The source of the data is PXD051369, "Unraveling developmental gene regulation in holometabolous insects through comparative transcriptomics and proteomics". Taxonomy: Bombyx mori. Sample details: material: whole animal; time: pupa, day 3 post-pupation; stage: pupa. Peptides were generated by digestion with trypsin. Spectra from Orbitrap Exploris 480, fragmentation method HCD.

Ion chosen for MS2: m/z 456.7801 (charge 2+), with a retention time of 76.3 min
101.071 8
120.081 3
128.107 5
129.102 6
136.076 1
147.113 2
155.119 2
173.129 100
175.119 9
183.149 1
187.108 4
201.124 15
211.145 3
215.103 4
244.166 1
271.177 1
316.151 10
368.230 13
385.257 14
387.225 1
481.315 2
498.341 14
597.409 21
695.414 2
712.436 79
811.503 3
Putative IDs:
- TVDVLPLR	firm
PTMs: none; Elemental formula: C41H73N11O12; Precursor error: +1.8 ppm; Matched intensity: 91%; Bond coverage: 6 of 7; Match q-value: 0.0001; Source protein: Dumpy (692894, A0A8R2QU45); Species: Bombyx mori; Residues the ladder does not order: P6-L7
Assignments: 173.129 [a2] | 175.119 [y1] | 183.149 [internal LP-CO] | 187.108 [internal VD-CO] | 201.124 [b2] | 211.145 [internal LP] | 215.103 [internal VD] | 271.177 [y2-NH3] | 316.151 [b3] | 368.230 [y3-NH3] | 385.257 [y3] | 481.315 [y4-NH3] | 498.341 [y4] | 597.409 [y5] | 695.414 [y6-NH3] | 712.436 [y6] | 811.503 [y7]